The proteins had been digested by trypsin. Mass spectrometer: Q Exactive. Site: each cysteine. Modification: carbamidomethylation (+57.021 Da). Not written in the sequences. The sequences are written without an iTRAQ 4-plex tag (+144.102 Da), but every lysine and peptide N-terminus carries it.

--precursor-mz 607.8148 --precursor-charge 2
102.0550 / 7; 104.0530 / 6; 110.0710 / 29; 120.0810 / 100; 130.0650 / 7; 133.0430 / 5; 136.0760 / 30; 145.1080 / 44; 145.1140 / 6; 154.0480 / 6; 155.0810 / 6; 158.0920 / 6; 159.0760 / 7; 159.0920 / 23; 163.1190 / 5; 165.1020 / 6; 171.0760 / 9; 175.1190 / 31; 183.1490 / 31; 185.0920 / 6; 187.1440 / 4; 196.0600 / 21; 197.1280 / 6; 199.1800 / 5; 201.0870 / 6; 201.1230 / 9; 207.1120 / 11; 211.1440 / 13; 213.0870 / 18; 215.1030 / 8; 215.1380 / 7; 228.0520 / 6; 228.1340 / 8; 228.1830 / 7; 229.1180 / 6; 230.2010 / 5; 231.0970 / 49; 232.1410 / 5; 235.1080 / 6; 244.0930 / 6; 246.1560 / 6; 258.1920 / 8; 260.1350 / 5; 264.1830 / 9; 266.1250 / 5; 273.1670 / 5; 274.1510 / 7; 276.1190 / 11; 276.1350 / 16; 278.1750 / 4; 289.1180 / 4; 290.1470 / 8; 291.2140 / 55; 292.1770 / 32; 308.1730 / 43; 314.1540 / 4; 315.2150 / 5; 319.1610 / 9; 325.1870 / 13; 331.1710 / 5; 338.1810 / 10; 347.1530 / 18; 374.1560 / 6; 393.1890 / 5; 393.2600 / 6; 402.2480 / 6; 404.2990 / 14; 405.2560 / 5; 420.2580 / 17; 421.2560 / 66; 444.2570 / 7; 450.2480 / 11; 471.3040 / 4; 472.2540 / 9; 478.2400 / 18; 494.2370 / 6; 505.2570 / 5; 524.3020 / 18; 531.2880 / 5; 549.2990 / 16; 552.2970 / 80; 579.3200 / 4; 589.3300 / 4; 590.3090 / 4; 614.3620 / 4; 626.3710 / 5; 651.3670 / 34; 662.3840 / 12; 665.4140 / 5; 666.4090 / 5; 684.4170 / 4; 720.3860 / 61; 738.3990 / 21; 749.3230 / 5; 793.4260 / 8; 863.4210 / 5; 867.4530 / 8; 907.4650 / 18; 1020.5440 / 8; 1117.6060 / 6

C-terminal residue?
Residue: proline (P).

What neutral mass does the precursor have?
The expression (m/z − 1.00728) × 2 evaluates to 1213.615 Da.

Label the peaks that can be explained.
104.0530	immonium M
120.0810	immonium F
136.0760	immonium Y
145.1080	tag ion
207.1120	int(SF-CO)
213.0870	y2-H2O
215.1030	int(VD)
231.0970	y2
235.1080	int(SF)
308.1730	b1
393.2600	a2
421.2560	b2
524.3020	a3
552.2970	b3
651.3670	b4
720.3860	b5-H2O
738.3990	b5
867.4530	b6-H2O
907.4650	y8

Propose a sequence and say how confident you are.
1. YIMVSFVDP 0.98

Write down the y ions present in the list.
y2 and y8.

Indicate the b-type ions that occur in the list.
b1, b2, b3, b4 and b5.

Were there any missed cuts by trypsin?
No site was missed.

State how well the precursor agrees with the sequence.
Taking 607.8160 as the calculated m/z, the error equals -2.0 ppm.